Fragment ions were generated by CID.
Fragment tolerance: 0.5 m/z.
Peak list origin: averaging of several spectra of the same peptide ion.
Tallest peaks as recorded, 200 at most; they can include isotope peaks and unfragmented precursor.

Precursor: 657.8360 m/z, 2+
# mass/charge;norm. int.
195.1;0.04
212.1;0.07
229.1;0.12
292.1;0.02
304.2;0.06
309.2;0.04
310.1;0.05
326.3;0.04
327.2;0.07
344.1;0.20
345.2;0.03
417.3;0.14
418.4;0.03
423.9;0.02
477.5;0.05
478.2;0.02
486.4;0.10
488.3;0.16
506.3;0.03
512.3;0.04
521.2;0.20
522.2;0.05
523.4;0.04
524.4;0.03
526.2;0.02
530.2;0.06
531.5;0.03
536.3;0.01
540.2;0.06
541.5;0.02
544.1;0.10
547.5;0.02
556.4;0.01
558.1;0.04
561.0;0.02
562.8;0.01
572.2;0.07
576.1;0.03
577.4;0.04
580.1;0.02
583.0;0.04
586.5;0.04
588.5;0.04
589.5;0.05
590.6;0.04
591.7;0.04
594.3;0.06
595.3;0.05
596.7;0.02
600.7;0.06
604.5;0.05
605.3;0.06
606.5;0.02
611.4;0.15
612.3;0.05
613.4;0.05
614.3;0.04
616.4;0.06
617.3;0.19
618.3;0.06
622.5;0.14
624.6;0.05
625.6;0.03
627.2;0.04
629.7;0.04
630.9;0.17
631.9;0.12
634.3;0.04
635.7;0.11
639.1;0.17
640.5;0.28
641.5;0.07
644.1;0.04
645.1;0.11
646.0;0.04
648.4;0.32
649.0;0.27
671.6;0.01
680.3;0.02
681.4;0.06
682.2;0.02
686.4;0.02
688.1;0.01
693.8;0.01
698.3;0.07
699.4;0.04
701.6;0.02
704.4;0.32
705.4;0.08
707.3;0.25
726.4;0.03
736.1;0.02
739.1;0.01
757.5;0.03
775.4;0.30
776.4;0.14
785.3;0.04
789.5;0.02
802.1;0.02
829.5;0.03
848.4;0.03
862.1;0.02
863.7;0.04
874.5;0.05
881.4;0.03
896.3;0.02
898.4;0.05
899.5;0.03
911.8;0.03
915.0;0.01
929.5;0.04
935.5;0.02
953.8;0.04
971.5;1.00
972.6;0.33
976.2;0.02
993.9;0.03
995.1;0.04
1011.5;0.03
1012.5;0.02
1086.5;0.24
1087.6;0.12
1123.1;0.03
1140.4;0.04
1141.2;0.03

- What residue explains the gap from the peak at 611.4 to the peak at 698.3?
  A residue mass of 87.0, that of serine (S), matches the observed gap of 86.9.

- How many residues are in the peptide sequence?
  Length: 12 residues.

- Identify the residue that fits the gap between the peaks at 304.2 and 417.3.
  The gap equals 113.1 and corresponds to leucine or isoleucine (L/I), which has a residue mass of 113.1.

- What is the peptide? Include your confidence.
  NNDPVASSILER
Assignment confidence: high, 99%

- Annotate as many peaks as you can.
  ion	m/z
y2	304.2
y3	417.3
y5	617.3
y6	704.4
y7	775.4
y8	874.5
y9	971.5
y9^2	486.4
y10	1086.5
y10^2	544.1
b2	229.1
b3	344.1
b5	540.2
b6	611.4
b7	698.3
b8	785.3
b9	898.4
b10	1011.5
y6-18	686.4
b2-17	212.1
b6-17	594.3
b7-18	680.3
b9-17	881.4
parent-18^2	648.4
y3 13C	418.4
b6 13C	612.3
y5 13C	618.3
b7 13C	699.4
y6 13C	705.4
y7 13C	776.4
b9 13C	899.5
y9 13C	972.6
b10 13C	1012.5
y10 13C	1087.6

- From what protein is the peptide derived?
  Tetratricopeptide repeat protein 1 (tpr1, O42668), residues 286 to 297.

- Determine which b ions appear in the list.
  b2, b3, b5, b6, b7, b8, b9 and b10.

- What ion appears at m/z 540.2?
  That peak, m/z 540.2, is b5: the first 5 residues (NNDPV), charge 1+.

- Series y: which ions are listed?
  y2, y3, y5, y6, y7, y8, y9 and y10.